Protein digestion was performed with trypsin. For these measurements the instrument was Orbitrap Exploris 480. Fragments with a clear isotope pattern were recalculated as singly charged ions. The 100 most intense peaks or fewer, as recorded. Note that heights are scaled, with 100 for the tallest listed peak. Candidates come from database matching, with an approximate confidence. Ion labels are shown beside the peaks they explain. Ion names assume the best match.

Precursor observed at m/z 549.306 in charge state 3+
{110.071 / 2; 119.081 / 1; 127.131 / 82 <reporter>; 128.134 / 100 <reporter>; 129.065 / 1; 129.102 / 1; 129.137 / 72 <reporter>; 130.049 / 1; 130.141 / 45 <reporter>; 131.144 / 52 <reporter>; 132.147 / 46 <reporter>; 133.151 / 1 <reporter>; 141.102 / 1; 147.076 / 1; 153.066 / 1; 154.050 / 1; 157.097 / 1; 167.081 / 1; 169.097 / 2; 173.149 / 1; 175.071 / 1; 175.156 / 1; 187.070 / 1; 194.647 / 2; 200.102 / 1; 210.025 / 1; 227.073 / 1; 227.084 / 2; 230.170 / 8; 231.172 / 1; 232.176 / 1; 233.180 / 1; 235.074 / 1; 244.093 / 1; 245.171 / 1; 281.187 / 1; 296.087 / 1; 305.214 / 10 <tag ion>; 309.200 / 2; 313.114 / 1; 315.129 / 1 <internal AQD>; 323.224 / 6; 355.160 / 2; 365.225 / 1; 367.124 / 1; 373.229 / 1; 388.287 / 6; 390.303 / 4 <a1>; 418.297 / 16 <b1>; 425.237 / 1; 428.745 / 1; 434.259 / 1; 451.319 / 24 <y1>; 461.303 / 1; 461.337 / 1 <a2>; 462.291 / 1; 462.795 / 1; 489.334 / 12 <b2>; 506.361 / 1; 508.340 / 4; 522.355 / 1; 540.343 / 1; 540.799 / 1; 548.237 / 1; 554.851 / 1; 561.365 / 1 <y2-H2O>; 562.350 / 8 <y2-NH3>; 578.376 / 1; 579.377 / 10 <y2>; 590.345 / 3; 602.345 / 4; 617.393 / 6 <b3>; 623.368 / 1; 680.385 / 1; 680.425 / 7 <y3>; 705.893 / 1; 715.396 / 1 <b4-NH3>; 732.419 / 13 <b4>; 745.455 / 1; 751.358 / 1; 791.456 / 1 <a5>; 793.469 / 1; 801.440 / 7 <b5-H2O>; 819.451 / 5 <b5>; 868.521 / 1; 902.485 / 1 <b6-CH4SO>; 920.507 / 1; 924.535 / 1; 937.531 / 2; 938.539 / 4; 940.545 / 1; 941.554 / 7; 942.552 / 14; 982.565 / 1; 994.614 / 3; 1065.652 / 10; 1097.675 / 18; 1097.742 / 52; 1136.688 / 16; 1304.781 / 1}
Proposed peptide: [TMTpro]-LAQDSM[Oxidation]TQK[TMTpro] (confidence 0.99)
Modified residues: a TMTpro tag on the N-terminus, oxidation on M6 and a TMTpro tag on K9 | Chemical formula: C57[13C]14H122N14[15N]4O23S | Intensity explained: 71% | Bond coverage: 8 of 8 | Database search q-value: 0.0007 | Measured neutral mass: 1644.896 Da